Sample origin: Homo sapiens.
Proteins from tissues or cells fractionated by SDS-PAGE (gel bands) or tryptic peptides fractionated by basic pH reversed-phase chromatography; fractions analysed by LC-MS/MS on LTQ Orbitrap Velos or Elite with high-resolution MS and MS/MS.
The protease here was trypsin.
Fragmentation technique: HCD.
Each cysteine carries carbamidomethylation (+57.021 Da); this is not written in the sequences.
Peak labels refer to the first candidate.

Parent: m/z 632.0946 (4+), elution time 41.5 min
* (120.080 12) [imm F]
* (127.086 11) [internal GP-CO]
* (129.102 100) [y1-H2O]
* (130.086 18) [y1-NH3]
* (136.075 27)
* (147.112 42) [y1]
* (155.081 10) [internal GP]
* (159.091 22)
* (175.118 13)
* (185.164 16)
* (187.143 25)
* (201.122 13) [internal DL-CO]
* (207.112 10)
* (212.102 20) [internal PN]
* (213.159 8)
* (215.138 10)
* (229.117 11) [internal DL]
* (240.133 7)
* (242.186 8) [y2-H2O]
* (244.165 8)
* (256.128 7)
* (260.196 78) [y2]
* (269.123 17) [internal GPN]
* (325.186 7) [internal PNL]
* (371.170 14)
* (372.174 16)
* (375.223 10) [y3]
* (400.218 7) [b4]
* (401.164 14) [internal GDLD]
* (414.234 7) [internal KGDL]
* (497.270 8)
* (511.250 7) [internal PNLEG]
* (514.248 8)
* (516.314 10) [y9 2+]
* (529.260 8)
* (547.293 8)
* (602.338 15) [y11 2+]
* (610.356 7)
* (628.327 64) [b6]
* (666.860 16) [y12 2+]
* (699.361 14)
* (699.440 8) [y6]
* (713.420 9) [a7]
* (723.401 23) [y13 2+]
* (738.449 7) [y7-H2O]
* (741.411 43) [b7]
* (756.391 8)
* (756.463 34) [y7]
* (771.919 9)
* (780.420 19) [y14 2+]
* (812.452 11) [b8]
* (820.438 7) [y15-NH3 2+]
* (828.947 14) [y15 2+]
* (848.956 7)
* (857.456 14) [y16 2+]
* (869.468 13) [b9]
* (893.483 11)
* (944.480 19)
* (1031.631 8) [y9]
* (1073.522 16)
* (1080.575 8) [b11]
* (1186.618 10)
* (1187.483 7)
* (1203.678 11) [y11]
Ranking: {"VKGDLDIAGPNLEGDFKGPKVDIK": 0.99}
Monoisotopic mass: 2524.3537 Da | Mass error: -1.7 ppm | Explained intensity: 69% | Bonds covered: 15 of 23 | Order taken from the database: V1-D4, L5-D6, G14-D15, F16-K17, P19-V21